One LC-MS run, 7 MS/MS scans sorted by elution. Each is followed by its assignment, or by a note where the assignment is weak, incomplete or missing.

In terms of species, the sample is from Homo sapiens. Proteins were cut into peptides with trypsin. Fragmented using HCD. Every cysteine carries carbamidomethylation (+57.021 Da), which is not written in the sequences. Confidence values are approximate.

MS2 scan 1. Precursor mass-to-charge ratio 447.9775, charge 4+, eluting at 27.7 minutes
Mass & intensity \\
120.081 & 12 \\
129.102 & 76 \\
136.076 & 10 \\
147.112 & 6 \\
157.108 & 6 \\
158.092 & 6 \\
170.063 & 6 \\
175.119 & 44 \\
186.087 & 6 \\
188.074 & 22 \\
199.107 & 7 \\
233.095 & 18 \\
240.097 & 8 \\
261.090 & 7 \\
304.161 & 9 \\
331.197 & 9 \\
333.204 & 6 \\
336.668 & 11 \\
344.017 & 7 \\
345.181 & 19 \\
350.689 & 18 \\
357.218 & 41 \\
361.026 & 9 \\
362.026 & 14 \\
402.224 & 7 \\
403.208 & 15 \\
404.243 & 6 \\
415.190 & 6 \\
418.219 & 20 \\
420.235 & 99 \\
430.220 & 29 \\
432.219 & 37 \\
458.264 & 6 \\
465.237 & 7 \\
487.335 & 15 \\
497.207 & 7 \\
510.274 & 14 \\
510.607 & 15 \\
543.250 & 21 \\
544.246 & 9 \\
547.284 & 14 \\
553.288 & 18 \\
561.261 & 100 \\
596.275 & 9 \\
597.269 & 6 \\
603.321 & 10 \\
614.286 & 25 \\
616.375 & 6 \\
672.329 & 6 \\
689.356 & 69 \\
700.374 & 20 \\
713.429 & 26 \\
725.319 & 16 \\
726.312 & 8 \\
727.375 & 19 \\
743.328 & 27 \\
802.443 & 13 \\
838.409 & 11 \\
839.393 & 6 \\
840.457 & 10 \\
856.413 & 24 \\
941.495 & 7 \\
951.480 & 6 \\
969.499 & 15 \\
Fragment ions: y1-H2O = 157.108, y1-NH3 = 158.092, y1 = 175.119, a2 = 233.095, b2 = 261.090, y2 = 304.161, y5-NH3^2 = 336.668, y5^2 = 345.181, y3-NH3 = 415.190, y3 = 432.219, y7^2 = 458.264, y12^3 = 510.274, y12^3+i = 510.607, y4-H2O = 543.250, y13^3 = 553.288, y4 = 561.261, y5-NH3 = 672.329, y5 = 689.356, y6 = 802.443
Call: MEN[+0.9840]DRVQLLKEQER
Confidence: tentative, 55%
Other possibilities: MENDRVQ[+0.9840]LLKEQER (tentative, 40%)

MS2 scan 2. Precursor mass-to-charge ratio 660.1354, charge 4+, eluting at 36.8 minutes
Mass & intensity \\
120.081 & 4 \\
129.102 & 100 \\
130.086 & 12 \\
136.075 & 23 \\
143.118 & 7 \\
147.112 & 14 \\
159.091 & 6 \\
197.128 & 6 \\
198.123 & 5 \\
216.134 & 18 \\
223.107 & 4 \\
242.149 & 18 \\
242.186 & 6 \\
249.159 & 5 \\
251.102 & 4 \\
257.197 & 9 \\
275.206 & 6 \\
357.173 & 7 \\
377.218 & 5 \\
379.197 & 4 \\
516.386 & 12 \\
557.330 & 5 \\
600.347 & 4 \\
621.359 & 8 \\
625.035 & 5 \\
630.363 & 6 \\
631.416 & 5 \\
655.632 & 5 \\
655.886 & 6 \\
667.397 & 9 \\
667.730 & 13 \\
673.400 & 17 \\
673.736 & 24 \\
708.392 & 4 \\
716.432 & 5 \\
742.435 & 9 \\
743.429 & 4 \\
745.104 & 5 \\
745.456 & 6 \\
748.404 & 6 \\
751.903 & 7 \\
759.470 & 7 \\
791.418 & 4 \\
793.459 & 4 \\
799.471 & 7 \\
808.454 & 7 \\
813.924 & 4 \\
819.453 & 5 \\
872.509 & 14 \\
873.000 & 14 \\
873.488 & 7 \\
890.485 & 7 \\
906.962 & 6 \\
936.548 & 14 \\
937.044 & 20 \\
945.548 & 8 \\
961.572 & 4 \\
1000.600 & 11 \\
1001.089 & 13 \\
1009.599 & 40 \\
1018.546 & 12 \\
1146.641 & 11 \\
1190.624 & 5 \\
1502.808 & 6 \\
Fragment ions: imm. F = 120.081, y1-H2O = 129.102, y1-NH3 = 130.086, imm. Y = 136.075, y1 = 147.112, b3 = 242.149, y2-H2O = 257.197, y2 = 275.206, internal LQD = 357.173, b8-NH3^2 = 379.197, y4 = 516.386, y5 = 631.416, parent-H2O^4 = 655.632, parent-NH3^4 = 655.886, y17^3 = 673.400, y17^3+i = 673.736, y6-NH3 = 742.435, y19^3 = 745.104, y6 = 759.470, y20^3 = 799.471, b15^2 = 819.453, y17-H2O^2 = 1000.600, y17-NH3^2 = 1001.089, y17^2 = 1009.599
Call: AGIYSKPGGYRLFVQKLQDLKKK
Confidence: fairly confident, 90%
Formula: C123H201N33O31
Backbone bonds with an ion: 9 of 22

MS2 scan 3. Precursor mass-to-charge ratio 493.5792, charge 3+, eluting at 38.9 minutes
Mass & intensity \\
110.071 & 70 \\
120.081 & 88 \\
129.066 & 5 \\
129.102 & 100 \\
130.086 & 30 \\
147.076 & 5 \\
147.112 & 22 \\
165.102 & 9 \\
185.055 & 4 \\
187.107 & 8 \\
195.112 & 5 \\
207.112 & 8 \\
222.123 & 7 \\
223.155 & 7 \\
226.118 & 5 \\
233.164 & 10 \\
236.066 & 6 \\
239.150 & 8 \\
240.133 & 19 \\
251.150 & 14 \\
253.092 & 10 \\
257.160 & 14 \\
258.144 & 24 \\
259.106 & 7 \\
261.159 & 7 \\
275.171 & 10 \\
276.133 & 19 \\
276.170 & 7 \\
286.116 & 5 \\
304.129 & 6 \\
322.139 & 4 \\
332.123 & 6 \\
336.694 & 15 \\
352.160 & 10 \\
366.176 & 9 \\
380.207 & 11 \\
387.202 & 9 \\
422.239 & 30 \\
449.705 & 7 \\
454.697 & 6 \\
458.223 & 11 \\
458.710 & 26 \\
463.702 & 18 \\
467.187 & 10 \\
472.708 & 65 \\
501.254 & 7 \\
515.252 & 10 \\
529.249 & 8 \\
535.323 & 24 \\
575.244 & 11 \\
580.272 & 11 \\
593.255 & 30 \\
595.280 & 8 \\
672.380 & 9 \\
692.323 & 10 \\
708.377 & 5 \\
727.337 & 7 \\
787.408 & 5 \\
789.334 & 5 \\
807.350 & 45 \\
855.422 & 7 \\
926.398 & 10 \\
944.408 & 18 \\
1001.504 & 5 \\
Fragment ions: imm. H = 110.071, imm. F = 120.081, y1-H2O = 129.102, y1-NH3 = 130.086, y1 = 147.112, b2-H2O = 185.055, internal HL-CO = 223.155, internal LF-CO = 233.164, internal HL = 251.150, internal DH = 253.092, y2-H2O = 257.160, y2-NH3 = 258.144, internal LF = 261.159, y2 = 275.171, internal FQ = 276.133, internal FK = 276.170, a3 = 322.139, b3-H2O = 332.123, y5^2 = 336.694, internal VDH = 352.160, internal DHL = 366.176, y3 = 422.239, internal KDVD = 458.223, b8-H2O^2 = 463.702, internal DVDH = 467.187, b8^2 = 472.708, y8^2 = 501.254, b9^2 = 529.249, y4 = 535.323, b5-H2O = 575.244, b5 = 593.255, y5 = 672.380, b6 = 692.323, y6 = 787.408, b7-H2O = 789.334, b7 = 807.350, b8-H2O = 926.398, b8 = 944.408, y8 = 1001.504
Call: N[+0.9840]SFKDVDHLFQK
Confidence: confident, 99%
Formula: C67H99N17O21
Backbone bonds with an ion: 8 of 11

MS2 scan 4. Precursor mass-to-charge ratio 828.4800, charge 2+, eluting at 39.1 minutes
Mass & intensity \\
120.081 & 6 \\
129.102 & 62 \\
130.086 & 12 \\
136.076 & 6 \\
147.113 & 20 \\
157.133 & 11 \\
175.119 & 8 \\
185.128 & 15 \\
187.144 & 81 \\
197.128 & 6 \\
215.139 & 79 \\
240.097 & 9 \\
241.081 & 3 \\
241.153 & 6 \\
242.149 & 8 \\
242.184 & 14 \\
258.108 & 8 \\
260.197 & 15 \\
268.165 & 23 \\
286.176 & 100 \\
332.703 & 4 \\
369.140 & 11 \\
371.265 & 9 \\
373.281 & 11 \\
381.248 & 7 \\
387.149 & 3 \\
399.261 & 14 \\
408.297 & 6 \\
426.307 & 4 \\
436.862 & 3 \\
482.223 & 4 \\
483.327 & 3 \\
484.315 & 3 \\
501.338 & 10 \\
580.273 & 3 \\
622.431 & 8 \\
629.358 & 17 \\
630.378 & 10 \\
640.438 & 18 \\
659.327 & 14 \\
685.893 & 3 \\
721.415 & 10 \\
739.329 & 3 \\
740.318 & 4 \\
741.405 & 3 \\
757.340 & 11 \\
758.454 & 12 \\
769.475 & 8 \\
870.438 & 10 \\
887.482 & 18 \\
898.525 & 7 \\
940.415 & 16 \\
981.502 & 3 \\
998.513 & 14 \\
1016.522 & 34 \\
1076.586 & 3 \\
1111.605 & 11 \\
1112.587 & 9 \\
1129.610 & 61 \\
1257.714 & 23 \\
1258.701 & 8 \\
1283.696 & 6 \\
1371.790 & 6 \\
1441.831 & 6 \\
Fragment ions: y1-H2O = 129.102, y1-NH3 = 130.086, y1 = 147.113, internal LA-CO = 157.133, internal LA = 185.128, a2 = 187.144, b2-H2O = 197.128, b2 = 215.139, internal EQ-H2O = 240.097, internal QL = 242.149, y2-H2O = 242.184, internal EQ = 258.108, y2 = 260.197, b3-H2O = 268.165, b3 = 286.176, internal Q[+0.9840]EQ-H2O = 369.140, a4 = 371.265, y3 = 373.281, b4-H2O = 381.248, internal Q[+0.9840]EQ = 387.149, b4 = 399.261, internal LALK = 426.307, y4-H2O = 483.327, y4-NH3 = 484.315, y4 = 501.338, b6-H2O = 622.431, y10^2 = 629.358, y5 = 630.378, b6 = 640.438, y11^2 = 685.893, y12^2 = 721.415, y6-NH3 = 741.405, b7 = 769.475, y7 = 887.482, b8 = 898.525, y8-H2O = 998.513, y8 = 1016.522, y9-H2O = 1111.605, y9-NH3 = 1112.587, y9 = 1129.610, y10 = 1257.714, b11 = 1283.696, y12 = 1441.831
Call: TLALKLQ[+0.9840]EQEQLLK
Confidence: confident, 99%
Formula: C74H130N18O24
Backbone bonds with an ion: 12 of 13

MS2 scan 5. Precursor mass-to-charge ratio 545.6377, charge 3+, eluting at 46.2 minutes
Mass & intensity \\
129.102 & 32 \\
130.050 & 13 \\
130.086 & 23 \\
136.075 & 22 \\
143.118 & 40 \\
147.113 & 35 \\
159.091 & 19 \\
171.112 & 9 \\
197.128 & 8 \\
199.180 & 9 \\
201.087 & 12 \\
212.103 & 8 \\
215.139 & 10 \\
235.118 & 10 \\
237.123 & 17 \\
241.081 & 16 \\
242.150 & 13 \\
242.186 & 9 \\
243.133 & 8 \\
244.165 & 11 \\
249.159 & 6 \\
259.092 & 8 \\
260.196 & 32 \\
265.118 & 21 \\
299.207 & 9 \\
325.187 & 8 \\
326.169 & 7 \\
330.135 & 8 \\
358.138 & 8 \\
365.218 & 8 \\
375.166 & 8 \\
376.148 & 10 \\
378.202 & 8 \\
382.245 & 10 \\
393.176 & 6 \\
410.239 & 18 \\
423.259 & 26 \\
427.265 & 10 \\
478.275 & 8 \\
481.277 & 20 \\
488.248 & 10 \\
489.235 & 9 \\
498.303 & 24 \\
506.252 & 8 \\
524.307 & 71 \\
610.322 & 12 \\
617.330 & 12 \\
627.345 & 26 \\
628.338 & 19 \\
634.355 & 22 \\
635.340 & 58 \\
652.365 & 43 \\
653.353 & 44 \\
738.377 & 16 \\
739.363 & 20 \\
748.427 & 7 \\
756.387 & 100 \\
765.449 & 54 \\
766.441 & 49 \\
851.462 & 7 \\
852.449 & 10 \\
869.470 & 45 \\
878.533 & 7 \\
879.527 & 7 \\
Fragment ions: y1-H2O = 129.102, y1-NH3 = 130.086, imm. Y = 136.075, internal GI-CO = 143.118, y1 = 147.113, internal GI = 171.112, internal AE = 201.087, internal EI-CO = 215.139, internal TY-CO = 237.123, internal EE-H2O = 241.081, internal IQ = 242.150, y2-H2O = 242.186, internal EI = 243.133, internal EE = 259.092, y2 = 260.196, internal TY = 265.118, b3 = 299.207, internal QTY-H2O = 375.166, internal TYL = 378.202, internal QTY = 393.176, b4-NH3 = 410.239, y3 = 423.259, b4 = 427.265, b5-NH3 = 481.277, b5 = 498.303, y4 = 524.307, b6-NH3 = 610.322, b6 = 627.345, y5-H2O = 634.355, y5-NH3 = 635.340, y5 = 652.365, b7-H2O = 738.377, b7-NH3 = 739.363, y6-NH3 = 748.427, b7 = 756.387, y6 = 765.449, b8-H2O = 851.462, b8-NH3 = 852.449, b8 = 869.470, y7 = 878.533
Call: KGIQAEEILQTYLK with an M+1 precursor
Confidence: fairly confident, 85%
Formula: C74H124N18O23
Backbone bonds with an ion: 11 of 13

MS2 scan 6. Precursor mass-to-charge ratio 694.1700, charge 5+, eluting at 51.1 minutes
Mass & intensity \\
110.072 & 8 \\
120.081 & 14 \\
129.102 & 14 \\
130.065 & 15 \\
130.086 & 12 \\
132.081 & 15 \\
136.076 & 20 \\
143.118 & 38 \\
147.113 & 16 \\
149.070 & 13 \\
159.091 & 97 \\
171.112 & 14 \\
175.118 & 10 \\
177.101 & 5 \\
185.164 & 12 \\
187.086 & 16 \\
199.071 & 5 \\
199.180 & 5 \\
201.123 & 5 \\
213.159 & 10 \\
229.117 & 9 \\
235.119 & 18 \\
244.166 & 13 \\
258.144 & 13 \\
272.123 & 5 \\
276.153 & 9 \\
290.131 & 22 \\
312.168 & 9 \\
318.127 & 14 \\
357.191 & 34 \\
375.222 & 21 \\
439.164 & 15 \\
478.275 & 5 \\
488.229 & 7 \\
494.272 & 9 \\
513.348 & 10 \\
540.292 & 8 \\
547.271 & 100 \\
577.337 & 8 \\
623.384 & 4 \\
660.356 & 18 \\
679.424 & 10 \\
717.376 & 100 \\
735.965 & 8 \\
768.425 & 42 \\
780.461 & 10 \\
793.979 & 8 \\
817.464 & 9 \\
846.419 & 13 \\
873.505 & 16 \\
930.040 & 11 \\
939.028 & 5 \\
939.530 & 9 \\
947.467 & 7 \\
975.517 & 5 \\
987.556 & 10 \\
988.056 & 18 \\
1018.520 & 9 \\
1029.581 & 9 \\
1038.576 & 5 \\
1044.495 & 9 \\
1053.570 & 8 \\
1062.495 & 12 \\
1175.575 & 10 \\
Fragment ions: imm. H = 110.072, y1-H2O = 129.102, y1-NH3 = 130.086, a2 = 143.118, y1 = 147.113, imm. W = 159.091, b2 = 171.112, internal LV-CO = 185.164, internal LD-CO = 201.123, internal LV = 213.159, internal LD = 229.117, internal PH = 235.119, y2-H2O = 258.144, internal GDV = 272.123, y2 = 276.153, internal WM-CO = 290.131, internal WM = 318.127, b3 = 357.191, y3 = 375.222, b4 = 488.229, y5 = 547.271, y6 = 660.356, y7 = 717.376, y8 = 846.419, y9 = 947.467, y10 = 1062.495, y11 = 1175.575
Call: GIWMWCVPHPKK[+42.0106]PGHILVLLDTEGLGDVEK
Confidence: tentative, 40%
Other possibilities: GIWMWCVPHPK[+42.0106]KPGHILVLLDTEGLGDVEK (tentative, 40%); [+42.0106]-GIWMWCVPHPKKPGHILVLLDTEGLGDVEK (doubtful, 10%)

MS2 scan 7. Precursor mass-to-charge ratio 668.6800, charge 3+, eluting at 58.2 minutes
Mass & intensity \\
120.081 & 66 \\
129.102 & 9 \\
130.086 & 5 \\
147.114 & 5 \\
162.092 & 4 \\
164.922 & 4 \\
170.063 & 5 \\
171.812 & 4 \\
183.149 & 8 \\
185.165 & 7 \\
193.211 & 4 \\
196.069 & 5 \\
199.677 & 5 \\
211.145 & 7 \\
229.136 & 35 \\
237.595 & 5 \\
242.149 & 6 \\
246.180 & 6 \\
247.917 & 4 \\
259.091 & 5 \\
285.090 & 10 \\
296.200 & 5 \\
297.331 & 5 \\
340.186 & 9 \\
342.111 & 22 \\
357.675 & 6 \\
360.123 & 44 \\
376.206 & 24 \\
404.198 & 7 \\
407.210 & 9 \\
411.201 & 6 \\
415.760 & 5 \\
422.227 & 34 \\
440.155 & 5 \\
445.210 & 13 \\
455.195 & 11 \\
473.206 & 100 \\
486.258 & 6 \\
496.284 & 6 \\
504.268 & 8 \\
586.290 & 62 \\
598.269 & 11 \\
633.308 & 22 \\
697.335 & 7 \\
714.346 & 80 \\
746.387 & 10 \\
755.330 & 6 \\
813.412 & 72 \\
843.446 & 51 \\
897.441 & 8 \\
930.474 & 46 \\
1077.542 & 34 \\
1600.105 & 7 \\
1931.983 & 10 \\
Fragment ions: imm. F = 120.081, y1-H2O = 129.102, y1-NH3 = 130.086, y1 = 147.114, y2 = 246.180, internal PLE = 340.186, y7^2 = 422.227, y4-H2O = 486.258, y4 = 504.268, internal PLEEE = 598.269, y5 = 633.308, b6-H2O = 697.335, y6 = 746.387, y7 = 843.446, y8 = 930.474, y9 = 1077.542
Call: [+42.0106]-CSALLQVIFSPLEEEVK
Confidence: confident, 99%
Formula: C90H146N20O29S
Backbone bonds with an ion: 8 of 16